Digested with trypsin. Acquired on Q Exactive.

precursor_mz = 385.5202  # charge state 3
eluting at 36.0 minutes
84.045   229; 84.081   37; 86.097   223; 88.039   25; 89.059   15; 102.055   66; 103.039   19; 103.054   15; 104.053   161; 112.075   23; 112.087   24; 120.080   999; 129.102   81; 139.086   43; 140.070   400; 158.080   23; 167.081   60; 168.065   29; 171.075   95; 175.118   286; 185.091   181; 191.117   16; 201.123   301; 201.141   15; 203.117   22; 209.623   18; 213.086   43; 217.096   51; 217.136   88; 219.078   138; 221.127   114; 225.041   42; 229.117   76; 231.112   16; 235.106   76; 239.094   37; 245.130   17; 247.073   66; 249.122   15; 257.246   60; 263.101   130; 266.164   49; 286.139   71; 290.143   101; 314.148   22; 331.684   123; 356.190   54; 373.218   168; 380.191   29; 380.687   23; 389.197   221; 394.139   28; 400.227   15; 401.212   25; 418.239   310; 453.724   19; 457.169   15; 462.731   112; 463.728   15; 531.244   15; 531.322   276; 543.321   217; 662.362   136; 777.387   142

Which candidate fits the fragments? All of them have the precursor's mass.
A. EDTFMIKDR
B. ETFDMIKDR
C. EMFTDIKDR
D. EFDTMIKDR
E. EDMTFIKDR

Candidate B. The matched b and y ions number 8 for A, 11 for B, 6 for C, 8 for D and 6 for E.

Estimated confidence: 0.99
Ions assigned:
m/z 84.045: immonium E-H2O
m/z 84.081: immonium K-NH3
m/z 86.097: immonium L/I
m/z 88.039: immonium D
m/z 102.055: a_1
m/z 104.053: immonium M
m/z 112.087: immonium R-NH3
m/z 120.080: immonium F
m/z 175.118: y_1
m/z 209.623: y_3++
m/z 213.086: b_2-H2O
m/z 217.136: internal MI-CO
m/z 219.078: internal DM-CO
m/z 221.127: internal TF-CO
m/z 231.112: internal TF-H2O
m/z 235.106: internal FD-CO
m/z 245.130: internal MI
m/z 247.073: internal DM
m/z 249.122: internal TF
m/z 263.101: internal FD
m/z 266.164: y_4++
m/z 290.143: y_2
m/z 331.684: y_5++
m/z 380.191: y_6-H2O++
m/z 380.687: y_6-NH3++
m/z 389.197: y_6++
m/z 394.139: internal FDM
m/z 400.227: y_3-H2O
m/z 401.212: y_3-NH3
m/z 418.239: y_3
m/z 453.724: y_7-H2O++
m/z 462.731: y_7++
m/z 531.322: y_4
m/z 662.362: y_5
m/z 777.387: y_6